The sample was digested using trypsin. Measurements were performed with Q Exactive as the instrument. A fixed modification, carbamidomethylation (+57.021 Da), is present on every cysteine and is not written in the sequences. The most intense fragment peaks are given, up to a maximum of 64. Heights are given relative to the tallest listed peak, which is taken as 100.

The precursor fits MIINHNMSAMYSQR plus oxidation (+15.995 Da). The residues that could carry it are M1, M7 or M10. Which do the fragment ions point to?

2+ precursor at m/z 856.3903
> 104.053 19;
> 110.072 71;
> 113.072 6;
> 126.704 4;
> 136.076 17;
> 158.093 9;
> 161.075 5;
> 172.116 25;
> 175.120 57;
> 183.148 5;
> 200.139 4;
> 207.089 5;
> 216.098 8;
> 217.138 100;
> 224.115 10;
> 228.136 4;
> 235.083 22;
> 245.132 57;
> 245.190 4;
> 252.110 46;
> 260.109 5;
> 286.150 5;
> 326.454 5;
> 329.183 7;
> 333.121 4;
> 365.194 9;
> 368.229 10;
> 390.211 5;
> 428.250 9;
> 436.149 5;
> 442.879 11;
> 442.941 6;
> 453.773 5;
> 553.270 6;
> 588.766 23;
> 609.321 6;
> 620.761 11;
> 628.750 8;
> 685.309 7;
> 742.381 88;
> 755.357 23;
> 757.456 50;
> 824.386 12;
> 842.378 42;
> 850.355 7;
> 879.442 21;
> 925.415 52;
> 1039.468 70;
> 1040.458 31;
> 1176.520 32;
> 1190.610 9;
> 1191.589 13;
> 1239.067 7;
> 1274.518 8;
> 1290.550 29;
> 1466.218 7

A modification at M7 accounts for y6 at 755.357 and y7 at 842.378, whereas one at M10 does not. b2 at 245.132, b5 at 609.321 and y10++ at 620.761: consistent with M7, not with M1. So it is M7: MIINHNM(+15.99)SAMYSQR.

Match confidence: 0.99
Peak annotations:
217.138,a2
110.072,Imm-H
1039.468,y9-CH4SO
175.120,y1
245.132,b2
842.378,y7
1176.520,y10-CH4SO
588.766,y10-CH4SO++
755.357,y6
104.053,Imm-M
136.076,Imm-Y
824.386,y7-H2O
620.761,y10++
365.194,INH internal
158.093,y1-NH3
553.270,y4
609.321,b5
390.211,y3
286.150,y2-NH3